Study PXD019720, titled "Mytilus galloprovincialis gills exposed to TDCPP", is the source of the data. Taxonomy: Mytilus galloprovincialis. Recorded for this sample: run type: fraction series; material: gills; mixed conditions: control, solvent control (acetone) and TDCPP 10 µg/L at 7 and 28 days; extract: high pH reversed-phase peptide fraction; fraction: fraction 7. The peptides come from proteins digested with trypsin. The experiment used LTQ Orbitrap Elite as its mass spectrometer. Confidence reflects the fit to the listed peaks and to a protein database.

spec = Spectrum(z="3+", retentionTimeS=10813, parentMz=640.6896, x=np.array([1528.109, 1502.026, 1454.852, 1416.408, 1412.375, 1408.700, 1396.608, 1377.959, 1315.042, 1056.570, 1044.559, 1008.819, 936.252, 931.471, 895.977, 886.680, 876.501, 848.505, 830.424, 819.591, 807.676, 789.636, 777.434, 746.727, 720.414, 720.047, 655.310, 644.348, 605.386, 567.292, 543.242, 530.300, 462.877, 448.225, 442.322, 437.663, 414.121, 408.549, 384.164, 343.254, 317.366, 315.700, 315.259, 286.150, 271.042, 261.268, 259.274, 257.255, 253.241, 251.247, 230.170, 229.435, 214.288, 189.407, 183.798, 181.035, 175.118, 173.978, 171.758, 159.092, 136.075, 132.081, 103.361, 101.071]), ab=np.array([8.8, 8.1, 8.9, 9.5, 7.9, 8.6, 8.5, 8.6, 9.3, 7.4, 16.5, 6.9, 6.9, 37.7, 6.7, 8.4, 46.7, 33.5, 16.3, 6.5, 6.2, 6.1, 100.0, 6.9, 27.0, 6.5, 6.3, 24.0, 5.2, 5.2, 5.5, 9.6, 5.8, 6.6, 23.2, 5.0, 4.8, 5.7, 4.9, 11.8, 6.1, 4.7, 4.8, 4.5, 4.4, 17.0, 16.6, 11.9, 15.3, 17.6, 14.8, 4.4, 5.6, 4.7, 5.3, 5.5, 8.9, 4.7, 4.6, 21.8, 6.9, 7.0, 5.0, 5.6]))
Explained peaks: Q immonium at 101.071; Y immonium at 136.075; W immonium at 159.092; y1 at 175.118; intact tag at 230.170; y2-NH3 at 286.150; a1 at 315.259; b1 at 343.254; b2 at 442.322; y4 at 530.300; b3 at 605.386; y5 at 644.348; b4 at 720.414; b5 at 777.434; y6 at 830.424; a6 at 848.505; b6 at 876.501; y7 at 931.471; y8 at 1044.559
Plausible peptides:
* [+229.1629]-LVYDGVLTWNINQR - 0.99
Modified residues: a TMT 6/10/11-plex tag on the N-terminus | Calculated monoisotopic mass: 1919.0468 Da | Precursor mass error: +0.1 ppm | Bonds covered: 11 of 13 | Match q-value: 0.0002 | Order not fixed by the main ion series: I11-Q13